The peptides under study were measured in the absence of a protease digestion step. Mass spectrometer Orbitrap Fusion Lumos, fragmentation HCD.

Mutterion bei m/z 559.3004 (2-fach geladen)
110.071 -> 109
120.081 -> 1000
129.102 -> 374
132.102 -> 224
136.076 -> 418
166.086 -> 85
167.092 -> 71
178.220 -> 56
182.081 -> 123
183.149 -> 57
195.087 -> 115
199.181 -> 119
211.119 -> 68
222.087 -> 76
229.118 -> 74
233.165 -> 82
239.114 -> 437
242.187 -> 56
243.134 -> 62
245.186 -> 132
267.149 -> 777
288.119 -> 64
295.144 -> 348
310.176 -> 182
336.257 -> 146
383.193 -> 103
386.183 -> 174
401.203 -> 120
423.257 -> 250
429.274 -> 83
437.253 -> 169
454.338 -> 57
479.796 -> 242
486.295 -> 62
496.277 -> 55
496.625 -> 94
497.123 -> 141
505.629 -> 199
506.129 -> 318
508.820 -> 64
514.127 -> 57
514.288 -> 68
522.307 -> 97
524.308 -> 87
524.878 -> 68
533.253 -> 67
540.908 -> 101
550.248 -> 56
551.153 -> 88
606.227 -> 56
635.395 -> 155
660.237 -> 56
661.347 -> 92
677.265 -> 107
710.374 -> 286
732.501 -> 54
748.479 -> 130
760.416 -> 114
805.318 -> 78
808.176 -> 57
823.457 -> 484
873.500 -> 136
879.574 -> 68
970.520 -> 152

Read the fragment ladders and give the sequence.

In neutral form, the 2+ precursor at m/z 559.3004 has a mass of 1116.586 Da.

y ions in order from the C-terminus, measured from water plus a proton (19.018):
y1 182.081: +163.063 = Y
y2 310.176: +128.095 = K
y3 423.257: +113.081 = L/I
y4 524.308: +101.051 = T
y ion 710.374: +186.066 = tentatively W, or A + D, or E + G, order unknown
y ion 823.457: +113.083 = L/I
y ion 970.520: +147.063 = F
Subtracting the last y ion from MH+: 147.07 = F

These steps get as far as FFL[gap 186.066]TLKY, leaving the gaps open. Mass does not tell L from I, so L stands for either.

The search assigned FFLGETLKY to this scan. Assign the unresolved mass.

GE accounts for the 186.066 gap (calc. 186.064).
The peptide's calculated mass is 1116.586 Da.

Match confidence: 98%
Peak assignments:
  120.08 Imm-F
  267.15 a(2)+
  823.46 y(7)+
  136.08 Imm-Y
  295.14 b(2)+
  710.37 y(6)+
  423.26 y(3)+
  310.18 y(2)+
  970.52 y(8)+
  182.08 y(1)+
  401.20 int LGET
  524.31 y(4)+
  288.12 int GET
  242.19 int LK